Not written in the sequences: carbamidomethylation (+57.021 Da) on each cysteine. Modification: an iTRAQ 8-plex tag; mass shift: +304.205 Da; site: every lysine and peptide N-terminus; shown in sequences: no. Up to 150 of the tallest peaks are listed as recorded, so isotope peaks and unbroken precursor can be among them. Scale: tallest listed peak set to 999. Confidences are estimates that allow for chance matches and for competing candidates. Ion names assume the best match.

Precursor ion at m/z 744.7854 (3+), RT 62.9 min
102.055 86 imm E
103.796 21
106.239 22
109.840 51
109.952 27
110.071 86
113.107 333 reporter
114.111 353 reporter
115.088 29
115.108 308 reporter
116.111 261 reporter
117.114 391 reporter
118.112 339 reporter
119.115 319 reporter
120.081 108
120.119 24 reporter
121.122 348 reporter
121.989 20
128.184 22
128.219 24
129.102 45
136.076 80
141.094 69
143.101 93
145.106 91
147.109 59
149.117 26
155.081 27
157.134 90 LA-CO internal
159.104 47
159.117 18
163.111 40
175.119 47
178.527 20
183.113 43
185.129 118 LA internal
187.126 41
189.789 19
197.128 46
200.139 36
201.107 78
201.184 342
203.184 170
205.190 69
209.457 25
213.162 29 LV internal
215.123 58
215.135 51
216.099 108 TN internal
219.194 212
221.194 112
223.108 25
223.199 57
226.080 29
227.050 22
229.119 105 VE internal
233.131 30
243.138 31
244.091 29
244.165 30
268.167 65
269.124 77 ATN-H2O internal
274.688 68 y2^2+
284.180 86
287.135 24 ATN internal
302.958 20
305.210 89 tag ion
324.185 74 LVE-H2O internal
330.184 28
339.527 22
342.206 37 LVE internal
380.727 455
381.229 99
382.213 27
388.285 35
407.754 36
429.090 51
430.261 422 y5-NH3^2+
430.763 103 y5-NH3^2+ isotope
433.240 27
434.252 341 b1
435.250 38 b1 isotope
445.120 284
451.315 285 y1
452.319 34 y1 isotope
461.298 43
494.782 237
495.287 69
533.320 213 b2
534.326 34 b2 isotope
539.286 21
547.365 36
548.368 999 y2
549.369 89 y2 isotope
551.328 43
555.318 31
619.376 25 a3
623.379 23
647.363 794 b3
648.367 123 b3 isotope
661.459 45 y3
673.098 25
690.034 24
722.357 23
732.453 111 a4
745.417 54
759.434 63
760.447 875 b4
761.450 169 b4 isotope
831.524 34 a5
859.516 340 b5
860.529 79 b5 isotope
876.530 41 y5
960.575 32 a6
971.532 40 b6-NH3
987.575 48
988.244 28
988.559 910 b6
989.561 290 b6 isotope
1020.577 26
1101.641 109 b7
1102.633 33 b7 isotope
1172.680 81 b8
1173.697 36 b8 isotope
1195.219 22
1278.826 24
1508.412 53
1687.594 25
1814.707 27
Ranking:
* EVNLVELALATNIPK, 99%
Formula: C87[13C]14H174N24[15N]2O29 | Monoisotopic mass: 2231.3350 Da | Precursor mass error: -0.3 ppm | Share of listed intensity explained: 68% | Bonds covered: 12 of 14 | Measured neutral mass: 2231.334 Da

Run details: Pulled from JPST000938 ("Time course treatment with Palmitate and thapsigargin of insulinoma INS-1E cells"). Species: Rattus rattus. Experimental condition: material: INS-1E insulinoma cells; strain: INS-1E. Proteolysis was carried out with trypsin. MS2 spectra: HCD, acquired on LTQ Orbitrap Velos.